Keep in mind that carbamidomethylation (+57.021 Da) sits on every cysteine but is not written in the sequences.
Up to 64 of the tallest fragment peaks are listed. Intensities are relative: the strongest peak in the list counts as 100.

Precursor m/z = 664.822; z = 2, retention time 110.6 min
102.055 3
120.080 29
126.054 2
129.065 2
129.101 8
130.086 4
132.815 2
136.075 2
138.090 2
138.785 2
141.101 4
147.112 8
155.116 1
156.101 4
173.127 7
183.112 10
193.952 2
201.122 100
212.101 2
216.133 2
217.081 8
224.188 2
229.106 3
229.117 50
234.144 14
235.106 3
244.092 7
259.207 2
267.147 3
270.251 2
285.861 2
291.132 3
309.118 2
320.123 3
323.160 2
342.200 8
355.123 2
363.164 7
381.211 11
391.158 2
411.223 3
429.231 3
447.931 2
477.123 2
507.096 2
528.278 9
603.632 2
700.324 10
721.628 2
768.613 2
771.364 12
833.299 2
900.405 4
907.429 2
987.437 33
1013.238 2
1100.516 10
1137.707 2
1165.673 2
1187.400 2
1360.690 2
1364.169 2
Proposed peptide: DLLSEAGDFFSK [99%]
Mods: none | Chemical formula: C60H89N13O21 | Calculated mass: 1327.6296 Da | Share of listed intensity explained: 79% | Backbone bonds with an ion: 9 of 11 | Protein match: Bm7382, isoform b (Bm7382, A0A1I9G0R5)
Ion assignments: 102.055 = imm. E | 120.080 = imm. F | 129.065 = AG internal | 129.101 = y1-H2O | 130.086 = y1-NH3 | 147.112 = y1 | 201.122 = a2 | 216.133 = y2-H2O | 217.081 = SE internal | 229.117 = b2 | 234.144 = y2 | 235.106 = FS internal | 244.092 = AGD internal | 320.123 = GDF internal | 342.200 = b3 | 381.211 = y3 | 391.158 = AGDF internal | 411.223 = b4-H2O | 429.231 = b4 | 528.278 = y4 | 700.324 = y6 | 771.364 = y7 | 900.405 = y8 | 987.437 = y9 | 1100.516 = y10

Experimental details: The sample was sourced from Brugia malayi. Digestion was done with trypsin. Fragmentation: HCD; instrument: Q Exactive.